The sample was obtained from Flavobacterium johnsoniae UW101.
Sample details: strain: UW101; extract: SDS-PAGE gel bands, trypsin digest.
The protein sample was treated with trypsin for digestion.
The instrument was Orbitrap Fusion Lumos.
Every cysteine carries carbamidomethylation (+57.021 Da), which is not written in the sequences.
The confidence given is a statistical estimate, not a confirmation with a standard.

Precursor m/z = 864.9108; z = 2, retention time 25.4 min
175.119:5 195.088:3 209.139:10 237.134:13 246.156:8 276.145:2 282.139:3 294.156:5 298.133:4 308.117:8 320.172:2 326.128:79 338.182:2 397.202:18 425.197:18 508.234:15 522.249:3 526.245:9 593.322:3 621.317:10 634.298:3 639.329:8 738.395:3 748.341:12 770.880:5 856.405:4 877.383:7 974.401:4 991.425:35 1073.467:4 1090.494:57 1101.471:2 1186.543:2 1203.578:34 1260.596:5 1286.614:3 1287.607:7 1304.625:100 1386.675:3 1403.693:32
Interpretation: MGHVTIVNENMQEAR (firm, 99%)
PTMs: none; Chemical formula: C70H117N23O24S2; Precursor error: -0.7 ppm; Share of listed intensity explained: 97%; Backbone bonds with an ion: 11 of 14; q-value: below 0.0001; Source protein: N5-carboxyaminoimidazole ribonucleotide synthase (purK, A5FMW2); Protein positions: 355-369; Observed mass: 1727.807 Da; Stretches of unproven order: M1-G2, M11-E13
Ions assigned: y1 (175.12), y2 (246.16), y5 (634.30), y6 (748.34), y7 (877.38), y8 (991.43), y9 (1090.49), y10 (1203.58), y11 (1304.63), y12 (1403.69), y13^2+ (770.88), b3 (326.13), b4 (425.20), b5 (526.25), b6 (639.33), b7 (738.40), y8-NH3 (974.40), y9-NH3 (1073.47), y10-NH3 (1186.54), y11-H2O (1286.61), y11-NH3 (1287.61), y12-NH3 (1386.68), b3-H2O (308.12), b5-H2O (508.23), b6-H2O (621.32), a3 (298.13), a4 (397.20), prec-NH3^2+ (856.41), internal GH (195.09), internal HV-CO (209.14), internal HV (237.13), internal GHV (294.16), internal HVT-H2O (320.17), internal HVT (338.18)